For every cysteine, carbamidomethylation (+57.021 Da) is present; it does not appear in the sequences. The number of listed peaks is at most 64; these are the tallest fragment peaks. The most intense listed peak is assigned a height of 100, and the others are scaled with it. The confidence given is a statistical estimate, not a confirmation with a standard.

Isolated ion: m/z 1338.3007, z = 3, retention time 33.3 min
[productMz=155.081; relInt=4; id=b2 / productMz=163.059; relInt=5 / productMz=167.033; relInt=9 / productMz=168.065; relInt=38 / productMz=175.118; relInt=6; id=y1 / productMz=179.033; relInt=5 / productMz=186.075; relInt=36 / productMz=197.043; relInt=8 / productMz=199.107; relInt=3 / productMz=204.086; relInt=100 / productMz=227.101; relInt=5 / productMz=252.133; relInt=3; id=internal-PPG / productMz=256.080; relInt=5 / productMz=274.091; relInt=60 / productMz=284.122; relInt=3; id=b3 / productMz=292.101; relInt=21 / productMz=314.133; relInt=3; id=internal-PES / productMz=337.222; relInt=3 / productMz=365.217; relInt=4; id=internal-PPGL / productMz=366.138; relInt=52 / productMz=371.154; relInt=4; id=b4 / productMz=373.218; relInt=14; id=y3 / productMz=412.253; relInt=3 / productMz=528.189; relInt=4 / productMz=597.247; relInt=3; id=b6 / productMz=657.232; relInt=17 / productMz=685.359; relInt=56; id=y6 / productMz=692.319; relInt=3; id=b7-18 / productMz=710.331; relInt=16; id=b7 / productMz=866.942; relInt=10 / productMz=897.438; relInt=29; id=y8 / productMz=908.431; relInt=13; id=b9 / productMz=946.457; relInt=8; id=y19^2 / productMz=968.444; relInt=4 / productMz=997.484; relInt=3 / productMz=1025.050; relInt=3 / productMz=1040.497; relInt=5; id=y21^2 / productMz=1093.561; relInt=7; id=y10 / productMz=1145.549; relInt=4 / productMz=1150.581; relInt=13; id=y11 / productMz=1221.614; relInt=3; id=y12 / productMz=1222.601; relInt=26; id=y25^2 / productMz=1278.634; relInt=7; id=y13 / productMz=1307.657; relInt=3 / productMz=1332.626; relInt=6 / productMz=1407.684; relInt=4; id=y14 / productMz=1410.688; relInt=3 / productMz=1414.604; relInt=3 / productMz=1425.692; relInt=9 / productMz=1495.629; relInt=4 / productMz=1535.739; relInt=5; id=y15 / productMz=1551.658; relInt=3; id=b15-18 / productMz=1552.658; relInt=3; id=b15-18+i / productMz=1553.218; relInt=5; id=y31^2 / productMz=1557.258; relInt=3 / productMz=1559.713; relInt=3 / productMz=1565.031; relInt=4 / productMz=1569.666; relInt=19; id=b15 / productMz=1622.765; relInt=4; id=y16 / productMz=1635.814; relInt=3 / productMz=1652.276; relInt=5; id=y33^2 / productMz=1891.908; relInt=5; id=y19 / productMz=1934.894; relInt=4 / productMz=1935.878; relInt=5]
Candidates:
- GPESPELPTPSENSM(ox)PPGLSTPTASQEGAGPVPDPSQPTR | 0.99
Error: +4.0 ppm; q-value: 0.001

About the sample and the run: The digesting enzyme was trypsin. Ions fragmented via HCD.